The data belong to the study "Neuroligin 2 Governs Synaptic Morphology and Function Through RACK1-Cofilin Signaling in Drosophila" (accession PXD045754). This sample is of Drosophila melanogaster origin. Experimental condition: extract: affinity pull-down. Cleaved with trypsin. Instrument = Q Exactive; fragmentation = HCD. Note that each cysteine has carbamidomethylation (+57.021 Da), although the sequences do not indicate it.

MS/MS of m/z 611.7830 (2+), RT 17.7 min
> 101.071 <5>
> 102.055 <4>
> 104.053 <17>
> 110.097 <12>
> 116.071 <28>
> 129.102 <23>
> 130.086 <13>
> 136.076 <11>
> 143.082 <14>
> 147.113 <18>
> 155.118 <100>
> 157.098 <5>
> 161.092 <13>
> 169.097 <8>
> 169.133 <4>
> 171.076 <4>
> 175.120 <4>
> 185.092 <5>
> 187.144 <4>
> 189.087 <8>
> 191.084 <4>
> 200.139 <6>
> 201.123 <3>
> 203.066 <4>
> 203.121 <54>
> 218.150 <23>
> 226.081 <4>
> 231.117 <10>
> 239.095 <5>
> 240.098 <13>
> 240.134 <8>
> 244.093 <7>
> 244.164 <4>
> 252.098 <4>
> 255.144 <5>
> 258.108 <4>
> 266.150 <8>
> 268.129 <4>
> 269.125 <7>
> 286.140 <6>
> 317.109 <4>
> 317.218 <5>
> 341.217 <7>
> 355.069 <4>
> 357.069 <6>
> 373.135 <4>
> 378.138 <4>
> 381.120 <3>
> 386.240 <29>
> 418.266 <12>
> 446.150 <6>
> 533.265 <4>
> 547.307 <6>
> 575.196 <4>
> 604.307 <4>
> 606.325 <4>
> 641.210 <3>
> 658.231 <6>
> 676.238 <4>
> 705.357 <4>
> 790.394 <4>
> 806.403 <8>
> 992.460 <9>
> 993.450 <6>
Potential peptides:
1. VMSDNEETVAK | very high
Mass error: -2.7 ppm
Cleavages seen: 7 of 10
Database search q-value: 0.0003
Order taken from the database: V1-M2, S3-D4, N5-E6
Assignments: 203.121 a2; 218.150 y2; 129.102 y1-H2O; 147.113 y1; 104.053 imm(M); 130.086 y1-NH3; 418.266 y4; 231.117 b2; 992.460 y9; 200.139 y2-H2O; 446.150 int. SDNE; 547.307 y5; 317.218 y3; 790.394 y7; 317.109 int. SDN; 373.135 int. NEE; 102.055 imm(E); 201.123 y2-NH3